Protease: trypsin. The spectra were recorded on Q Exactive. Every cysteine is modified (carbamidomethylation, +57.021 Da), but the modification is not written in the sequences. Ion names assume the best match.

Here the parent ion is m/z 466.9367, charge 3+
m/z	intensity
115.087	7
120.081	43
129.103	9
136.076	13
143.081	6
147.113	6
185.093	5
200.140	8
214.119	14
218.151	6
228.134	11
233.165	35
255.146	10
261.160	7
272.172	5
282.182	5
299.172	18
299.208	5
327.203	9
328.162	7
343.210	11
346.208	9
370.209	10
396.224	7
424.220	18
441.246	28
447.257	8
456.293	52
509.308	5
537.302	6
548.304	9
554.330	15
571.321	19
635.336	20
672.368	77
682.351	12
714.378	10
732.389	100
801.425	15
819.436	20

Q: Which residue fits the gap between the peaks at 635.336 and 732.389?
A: A difference of 97.053 is observed; it matches proline (P), residue mass 97.053.

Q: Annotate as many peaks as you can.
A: [(147.113, "y1"), (218.151, "y2"), (346.208, "y4"), (447.257, "y5"), (548.304, "y6"), (635.336, "y7"), (732.389, "y8"), (143.081, "b2"), (214.119, "b3"), (327.203, "b4"), (441.246, "b5"), (554.330, "b6"), (129.103, "y1-H2O"), (200.140, "y2-H2O"), (714.378, "y8-H2O"), (424.220, "b5-NH3"), (537.302, "b6-NH3"), (115.087, "a2"), (299.208, "a4"), (299.172, "int(AIN)"), (370.209, "int(AAIN)")]

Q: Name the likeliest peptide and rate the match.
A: AAAINIIPSTTGAAK
Confidence: 99%
Lower-ranked matches: none
Probably mixed in: LFTDIAPR (2+), giving b2 261.160, y2 272.172, y3 343.210, y4 456.293, y5 571.321, y6 672.368, y7 819.436